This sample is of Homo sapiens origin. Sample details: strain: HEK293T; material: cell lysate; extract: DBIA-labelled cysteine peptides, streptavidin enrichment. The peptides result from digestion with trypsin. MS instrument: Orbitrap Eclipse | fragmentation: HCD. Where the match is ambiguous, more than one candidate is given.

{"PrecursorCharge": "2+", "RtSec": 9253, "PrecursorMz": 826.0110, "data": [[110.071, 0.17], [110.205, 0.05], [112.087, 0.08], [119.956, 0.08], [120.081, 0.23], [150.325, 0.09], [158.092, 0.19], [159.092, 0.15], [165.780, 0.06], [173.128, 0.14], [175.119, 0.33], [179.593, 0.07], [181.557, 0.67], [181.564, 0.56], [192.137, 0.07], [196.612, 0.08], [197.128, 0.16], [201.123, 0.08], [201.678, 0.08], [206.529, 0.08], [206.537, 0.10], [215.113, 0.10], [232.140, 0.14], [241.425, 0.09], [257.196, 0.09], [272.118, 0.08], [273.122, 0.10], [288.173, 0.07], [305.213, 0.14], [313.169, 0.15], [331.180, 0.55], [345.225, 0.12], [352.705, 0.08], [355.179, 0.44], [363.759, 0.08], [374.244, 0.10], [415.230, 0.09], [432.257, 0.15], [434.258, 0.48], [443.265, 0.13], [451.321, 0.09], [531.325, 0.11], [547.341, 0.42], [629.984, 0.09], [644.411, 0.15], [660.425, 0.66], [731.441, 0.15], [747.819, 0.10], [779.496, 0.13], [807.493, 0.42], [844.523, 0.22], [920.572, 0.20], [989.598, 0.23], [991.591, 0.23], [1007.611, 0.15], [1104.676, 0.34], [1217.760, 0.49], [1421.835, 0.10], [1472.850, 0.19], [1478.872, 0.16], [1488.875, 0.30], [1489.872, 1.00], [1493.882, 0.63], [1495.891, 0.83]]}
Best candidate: (+304.21)-EILFLSLVSLGR (prob. 99%)
Modifications: a TMTpro tag on the N-terminus; Theoretical neutral mass: 1650.0041 Da; Error: +2.0 ppm; Cleavages seen: 11 of 11; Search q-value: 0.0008; Organism: Homo sapiens; Precursor neutral mass: 1650.007 Da; Order not fixed by the main ion series: none
Ion assignments: y1 (175.12), y2 (232.14), y3 (345.23), y4 (432.26), y5 (531.33), y6 (644.41), y7 (731.44), y8 (844.52), y9 (991.59), y10 (1104.68), y11 (1217.76), b1 (434.26), b2 (547.34), b3 (660.43), b4 (807.49), b5 (920.57), b6 (1007.61), y1-NH3 (158.09), y2-NH3 (215.11), y4-NH3 (415.23), b6-H2O (989.60), a4 (779.50), int(ILF) (374.24), imm(R-NH3) (112.09), imm(F) (120.08), whole tag (305.21)